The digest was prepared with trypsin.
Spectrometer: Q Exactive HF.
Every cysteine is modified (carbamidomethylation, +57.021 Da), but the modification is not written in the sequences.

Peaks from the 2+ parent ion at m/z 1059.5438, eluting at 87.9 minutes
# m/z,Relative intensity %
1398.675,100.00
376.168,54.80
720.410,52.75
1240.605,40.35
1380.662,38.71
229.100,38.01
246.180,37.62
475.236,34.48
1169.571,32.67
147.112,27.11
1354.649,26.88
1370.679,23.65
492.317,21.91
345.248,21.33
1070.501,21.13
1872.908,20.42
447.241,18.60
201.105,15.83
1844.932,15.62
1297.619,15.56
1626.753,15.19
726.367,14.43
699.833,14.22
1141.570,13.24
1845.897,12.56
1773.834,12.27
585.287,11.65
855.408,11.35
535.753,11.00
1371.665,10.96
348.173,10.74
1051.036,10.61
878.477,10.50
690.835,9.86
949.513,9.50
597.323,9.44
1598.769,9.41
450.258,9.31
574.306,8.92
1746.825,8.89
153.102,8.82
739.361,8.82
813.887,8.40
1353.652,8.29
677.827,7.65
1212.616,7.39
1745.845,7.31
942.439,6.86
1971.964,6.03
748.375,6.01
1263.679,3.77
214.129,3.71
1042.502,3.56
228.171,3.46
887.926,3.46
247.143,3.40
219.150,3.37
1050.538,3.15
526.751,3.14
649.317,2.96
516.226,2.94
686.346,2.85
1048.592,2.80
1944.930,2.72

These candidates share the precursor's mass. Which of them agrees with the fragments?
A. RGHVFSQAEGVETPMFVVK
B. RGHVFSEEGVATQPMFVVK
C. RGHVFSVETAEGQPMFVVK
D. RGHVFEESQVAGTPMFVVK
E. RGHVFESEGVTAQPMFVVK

Candidate D: RGHVFEESQVAGTPMFVVK. Matching b and y ions: 18 for A, 20 for B, 16 for C, 30 for D and 18 for E.

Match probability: 99%
Matched peaks:
y1	147.112
int(PM-CO)	201.105
b2	214.129
int(VF-CO)	219.150
y2-H2O	228.171
int(PM)	229.100
y2	246.180
int(VF)	247.143
y3	345.248
int(PMF)	376.168
b4	450.258
int(PMFV)	475.236
y4	492.317
b9-H2O^2	526.751
b9^2	535.753
int(PMFVV)	574.306
b10^2	585.287
b5	597.323
b12^2	649.317
b13-H2O^2	690.835
b13^2	699.833
y6	720.410
b6	726.367
b14-H2O^2	739.361
b14^2	748.375
b15^2	813.887
b7	855.408
y8	878.477
b8	942.439
y9	949.513
a9	1042.502
y10	1048.592
precursor-H2O^2	1050.538
precursor-NH3^2	1051.036
b9	1070.501
a10	1141.570
b10	1169.571
a11	1212.616
b11	1240.605
y12	1263.679
b12	1297.619
a13	1370.679
b13-H2O	1380.662
b13	1398.675
a15	1598.769
b15	1626.753
a16	1745.845
b16	1773.834
b17	1872.908
y18-NH3	1944.930
b18	1971.964